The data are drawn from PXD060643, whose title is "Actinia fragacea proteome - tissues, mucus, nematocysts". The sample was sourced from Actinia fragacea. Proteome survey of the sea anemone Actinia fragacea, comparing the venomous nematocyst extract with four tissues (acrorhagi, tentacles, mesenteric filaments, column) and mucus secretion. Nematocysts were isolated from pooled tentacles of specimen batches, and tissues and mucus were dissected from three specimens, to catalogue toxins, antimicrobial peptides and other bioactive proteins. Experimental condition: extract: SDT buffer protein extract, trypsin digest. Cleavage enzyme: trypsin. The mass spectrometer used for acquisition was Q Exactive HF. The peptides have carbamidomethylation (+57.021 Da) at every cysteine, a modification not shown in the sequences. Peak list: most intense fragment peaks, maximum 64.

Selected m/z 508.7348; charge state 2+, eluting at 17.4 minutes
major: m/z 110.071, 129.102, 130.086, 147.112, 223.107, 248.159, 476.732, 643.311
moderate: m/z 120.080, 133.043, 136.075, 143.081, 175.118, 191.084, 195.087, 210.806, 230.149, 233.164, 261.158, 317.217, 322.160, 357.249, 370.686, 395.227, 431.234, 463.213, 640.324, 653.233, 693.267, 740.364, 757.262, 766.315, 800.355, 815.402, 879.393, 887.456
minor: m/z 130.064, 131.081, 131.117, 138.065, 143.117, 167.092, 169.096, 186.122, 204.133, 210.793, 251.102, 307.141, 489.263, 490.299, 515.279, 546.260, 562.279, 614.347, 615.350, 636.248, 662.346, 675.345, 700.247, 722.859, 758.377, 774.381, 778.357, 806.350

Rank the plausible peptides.
HGM[+15.9949]WGDGLK 0.99

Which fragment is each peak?
y1-H2O	129.102
immonium H	110.071
y1	147.112
precursor-CH4SO++	476.732
y1-NH3	130.086
y3	317.217
b2	195.087
y8-CH4SO	815.402
b7-CH4SO	693.267
y8	879.393
b7	757.262
y7-CH4SO	758.377
b6-CH4SO	636.248
b8-CH4SO	806.350
b6	700.247
y5	489.263
a2	167.092
y6	675.345

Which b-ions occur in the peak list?
b2, b6 and b7.

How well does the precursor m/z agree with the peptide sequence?
Taking 508.7346 as the calculated m/z, the error equals +0.5 ppm.

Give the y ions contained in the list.
y1, y3, y5, y6 and y8.

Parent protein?
Betaine--homocysteine S-methyltransferase 1-like (LOC116294619, A0A6P8HSE7, Actinia tenebrosa), residues 322 to 330.